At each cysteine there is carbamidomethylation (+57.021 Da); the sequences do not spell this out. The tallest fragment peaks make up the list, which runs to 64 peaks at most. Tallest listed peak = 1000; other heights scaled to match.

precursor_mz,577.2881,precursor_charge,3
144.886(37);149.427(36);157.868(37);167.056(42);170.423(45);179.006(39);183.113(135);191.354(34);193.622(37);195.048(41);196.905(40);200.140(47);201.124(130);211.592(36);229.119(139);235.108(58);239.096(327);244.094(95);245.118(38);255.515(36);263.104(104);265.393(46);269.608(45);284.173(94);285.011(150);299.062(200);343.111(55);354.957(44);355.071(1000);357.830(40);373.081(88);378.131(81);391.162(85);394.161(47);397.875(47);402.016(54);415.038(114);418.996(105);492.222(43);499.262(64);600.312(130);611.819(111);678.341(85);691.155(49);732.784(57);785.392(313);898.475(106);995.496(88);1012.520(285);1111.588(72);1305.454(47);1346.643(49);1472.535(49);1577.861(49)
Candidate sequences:
#1 IDFDQVNLGQTSQHK: firm, 99%
Modifications: none
Elemental formula: C74H116N22O26
Monoisotopic mass: 1728.8431 Da
Precursor mass error: -0.4 ppm
Source protein: DNA replication licensing factor MCM4 (PBANKA_1415600, A0A509AQA8)
Position in protein: 860-874
Neutral mass: 1728.842 Da
Fragment matches:
201.124,a2
229.119,b2
284.173,y2
378.131,int. DFD
391.162,int. FDQ
499.262,y4
600.312,y5
611.819,y11-NH3^2
785.392,y7
898.475,y8
995.496,y9-NH3
1012.520,y9
1111.588,y10

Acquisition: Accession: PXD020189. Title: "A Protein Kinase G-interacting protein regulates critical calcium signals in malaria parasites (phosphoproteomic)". Taxonomy: Plasmodium berghei ANKA. Sample details: strain: ANKA. The proteins had been digested by trypsin. The measurements were made on Orbitrap Fusion Lumos.